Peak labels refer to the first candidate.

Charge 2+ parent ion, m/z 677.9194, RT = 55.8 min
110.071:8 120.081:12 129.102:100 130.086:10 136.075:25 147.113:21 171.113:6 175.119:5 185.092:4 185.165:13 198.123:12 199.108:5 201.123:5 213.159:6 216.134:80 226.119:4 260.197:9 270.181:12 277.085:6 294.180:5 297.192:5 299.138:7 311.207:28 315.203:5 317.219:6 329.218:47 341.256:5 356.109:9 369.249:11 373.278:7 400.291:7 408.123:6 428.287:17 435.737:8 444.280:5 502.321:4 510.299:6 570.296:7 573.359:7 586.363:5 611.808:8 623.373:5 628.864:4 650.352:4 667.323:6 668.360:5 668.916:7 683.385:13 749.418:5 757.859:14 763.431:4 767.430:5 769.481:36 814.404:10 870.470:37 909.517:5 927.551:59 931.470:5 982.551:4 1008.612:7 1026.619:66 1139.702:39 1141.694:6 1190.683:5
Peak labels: y1-H2O (129.102), b2 (216.134), y10 (1026.619), y9 (927.551), b3 (329.218), y11 (1139.702), y7 (769.481), b3-H2O (311.207), y1 (147.113), b4 (428.287), internal-IV-CO (185.165), b2-H2O (198.123), internal-IVG (270.181), y1-NH3 (130.086), y2 (260.197), y5 (573.359), y3 (373.278), y10-H2O (1008.612), a4 (400.291), p-H2O^2 (668.916), internal-VA (171.113), internal-IV (213.159), b2-NH3 (199.108), internal-KIV (341.256), internal-PVAELL (623.373), b10 (982.551), y4 (502.321)
Possible identities:
  SKIVGTPVAELLK: 99%
PTMs: none; Molecular formula: C62H111N15O18; Calculated mass: 1353.8232 Da; Bonds covered: 9 of 12; Observed mass: 1353.824 Da; Residues the ladder does not order: S1-K2, G5-T6, P7-V8

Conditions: The sample was taken from Nasonia vitripennis. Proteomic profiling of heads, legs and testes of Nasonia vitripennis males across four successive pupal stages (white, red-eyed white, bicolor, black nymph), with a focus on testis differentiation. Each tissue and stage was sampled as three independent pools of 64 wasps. Cleavage enzyme: trypsin. Acquisition was done on Q Exactive HF.